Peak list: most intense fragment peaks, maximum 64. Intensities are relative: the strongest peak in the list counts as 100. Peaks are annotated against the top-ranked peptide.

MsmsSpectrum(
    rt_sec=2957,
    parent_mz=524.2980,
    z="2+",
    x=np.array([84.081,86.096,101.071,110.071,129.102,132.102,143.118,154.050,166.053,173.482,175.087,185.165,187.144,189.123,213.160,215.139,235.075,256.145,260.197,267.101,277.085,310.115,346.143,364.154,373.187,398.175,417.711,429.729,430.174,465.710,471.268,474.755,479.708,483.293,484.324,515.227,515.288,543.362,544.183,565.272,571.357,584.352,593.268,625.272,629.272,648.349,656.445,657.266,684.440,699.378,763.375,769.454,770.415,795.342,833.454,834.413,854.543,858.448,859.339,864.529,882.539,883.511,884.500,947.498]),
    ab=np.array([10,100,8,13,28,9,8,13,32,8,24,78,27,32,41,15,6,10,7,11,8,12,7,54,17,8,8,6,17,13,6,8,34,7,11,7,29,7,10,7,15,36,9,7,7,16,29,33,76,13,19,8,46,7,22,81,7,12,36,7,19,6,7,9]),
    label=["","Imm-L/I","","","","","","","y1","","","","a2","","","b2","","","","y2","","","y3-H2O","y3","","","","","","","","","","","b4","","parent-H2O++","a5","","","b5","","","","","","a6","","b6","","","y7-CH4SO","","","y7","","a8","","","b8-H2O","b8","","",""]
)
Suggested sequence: TLIRSIPTM(+15.99)
ID confidence: 99%
Modifications: oxidation on M9; Formula: C45H82N12O14S; Precursor mass error: +1.9 ppm; Explained intensity: 37%; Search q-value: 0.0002; Measured neutral mass: 1046.581 Da
Another precursor seems to contribute: VLADM(+15.99)RGVGL (2+), giving y1 132.102, y2 189.123, b2 213.160, y6 648.349, y7 763.375, y8 834.413, b8 858.448, y9 947.498

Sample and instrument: The sample is from Homo sapiens. Sample details: run type: fraction series; strain: SK-N-MC expressing HLA-A*02:01; material: cells; health: Ewing sarcoma; treatment: interferon gamma; dose: 100 IU/mL; time: 24 h; extract: HLA class I peptides (bb7.2 immunoprecipitation); fraction: 2. Digestion protocol: none (no protease). These are HCD spectra acquired on Orbitrap Fusion.